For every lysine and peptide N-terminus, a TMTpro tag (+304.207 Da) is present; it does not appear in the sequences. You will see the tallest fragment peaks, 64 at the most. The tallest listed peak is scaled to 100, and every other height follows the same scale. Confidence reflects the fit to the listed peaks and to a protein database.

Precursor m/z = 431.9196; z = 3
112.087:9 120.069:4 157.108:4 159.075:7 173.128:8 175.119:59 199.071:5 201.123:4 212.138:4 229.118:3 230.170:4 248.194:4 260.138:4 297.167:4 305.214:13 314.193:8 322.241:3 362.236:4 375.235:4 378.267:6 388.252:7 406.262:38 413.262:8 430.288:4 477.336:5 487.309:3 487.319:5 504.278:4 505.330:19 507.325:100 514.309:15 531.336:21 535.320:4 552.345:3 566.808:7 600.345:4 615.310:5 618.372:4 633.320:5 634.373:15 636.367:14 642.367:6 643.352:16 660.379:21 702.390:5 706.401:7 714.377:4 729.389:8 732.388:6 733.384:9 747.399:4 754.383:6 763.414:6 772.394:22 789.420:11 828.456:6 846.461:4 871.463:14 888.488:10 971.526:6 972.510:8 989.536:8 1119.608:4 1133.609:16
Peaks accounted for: 175.12 is y1, 430.29 is y3, 531.34 is y4, 660.38 is y5, 789.42 is y6, 888.49 is y7, 406.26 is b1, 505.33 is b2, 634.37 is b3, 763.41 is b4, 157.11 is y1-H2O, 314.19 is y2-NH3, 413.26 is y3-NH3, 514.31 is y4-NH3, 642.37 is y5-H2O, 643.35 is y5-NH3, 772.39 is y6-NH3, 871.46 is y7-NH3, 487.32 is b2-H2O, 378.27 is a1, 477.34 is a2, 173.13 is TV-CO internal, 201.12 is TV internal, 229.12 is VE internal, 112.09 is Imm-R-NH3, 305.21 is tag ion
Matches:
1. TVEETVRR [0.99]
Modified residues: only the fixed ones
Chemical formula: C48[13C]7H97N15[15N]2O18
Monoisotopic mass: 1292.7373 Da
Precursor error: -0.3 ppm
Share of listed intensity explained: 53%
Backbone bonds with an ion: 6 of 7
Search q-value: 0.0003
From protein: Threonine--tRNA ligase 1, cytoplasmic (Tars1, Q9D0R2)
Organism: Mus musculus
Order taken from the database: V6-R7

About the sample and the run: Taxonomy: Mus musculus. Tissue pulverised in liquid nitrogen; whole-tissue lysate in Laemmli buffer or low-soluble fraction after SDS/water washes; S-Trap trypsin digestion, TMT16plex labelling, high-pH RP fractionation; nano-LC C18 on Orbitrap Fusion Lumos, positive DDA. Recorded for this sample: strain: C57BL/6J; genotype: wild type; mixed in run: ages 6, 15, 24 and 30 months. The digest was prepared with trypsin. The measurements were made on Orbitrap Fusion Lumos.